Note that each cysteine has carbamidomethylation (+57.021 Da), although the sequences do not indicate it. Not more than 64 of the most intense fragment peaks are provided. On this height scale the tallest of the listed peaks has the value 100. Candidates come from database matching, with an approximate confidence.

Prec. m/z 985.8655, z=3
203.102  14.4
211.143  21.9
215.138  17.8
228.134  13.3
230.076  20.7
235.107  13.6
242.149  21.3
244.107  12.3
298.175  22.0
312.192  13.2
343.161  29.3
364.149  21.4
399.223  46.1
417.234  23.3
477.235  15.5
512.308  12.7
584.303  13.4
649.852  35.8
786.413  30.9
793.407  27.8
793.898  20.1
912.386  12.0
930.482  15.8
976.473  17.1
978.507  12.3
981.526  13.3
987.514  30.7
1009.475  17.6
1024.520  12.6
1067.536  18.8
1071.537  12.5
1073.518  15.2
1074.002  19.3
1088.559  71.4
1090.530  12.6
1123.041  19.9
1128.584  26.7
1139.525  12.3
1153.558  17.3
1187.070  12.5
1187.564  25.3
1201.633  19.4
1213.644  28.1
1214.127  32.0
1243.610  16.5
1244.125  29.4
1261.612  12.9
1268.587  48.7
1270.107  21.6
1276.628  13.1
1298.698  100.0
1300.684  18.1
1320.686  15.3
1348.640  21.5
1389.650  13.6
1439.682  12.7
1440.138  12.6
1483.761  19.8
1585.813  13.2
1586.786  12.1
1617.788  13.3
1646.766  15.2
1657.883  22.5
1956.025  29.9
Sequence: TTITIGWVKPLFDGGAPITGYTVEYKK - probable
Precursor error: -1.6 ppm
Matched intensity: 39%
Bond coverage: 11 of 26
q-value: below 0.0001
Protein: Titin (Ttn, A2ASS6)
Position in protein: 27887-27913
Taxon: Mus musculus
Stretches of unproven order: G6-K9, P10-D13, G14-A16, Y21-K27
Fragment annotation: y11 1298.698 | y9 1088.559 | b4-H2O 399.223 | y11 2+ 649.852 | y8 987.514 | y18 1956.025 | y22 2+ 1213.644 | b4 417.234 | b16 1657.883 | b3-H2O 298.175 | y14 1483.761 | y10 1201.633 | y7 930.482 | y24 2+ 1320.686 | b2 203.102 | internal PIT 312.192 | b5-H2O 512.308 | y9-NH3 1071.537 | y18 2+ 978.507
Apparently also in the isolation window: NDLQLQVQAEAEGLADAEERCDQLIK, 3+, precursor 986.15. Ions: b2 230.076 | b3 343.161 | b5 584.303 | y10 1261.612 | y14 1617.788

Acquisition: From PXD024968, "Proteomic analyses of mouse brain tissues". The sample originates from Mus musculus. The peptides come from proteins digested with trypsin. The spectra come from Q Exactive HF, and fragmentation was by HCD.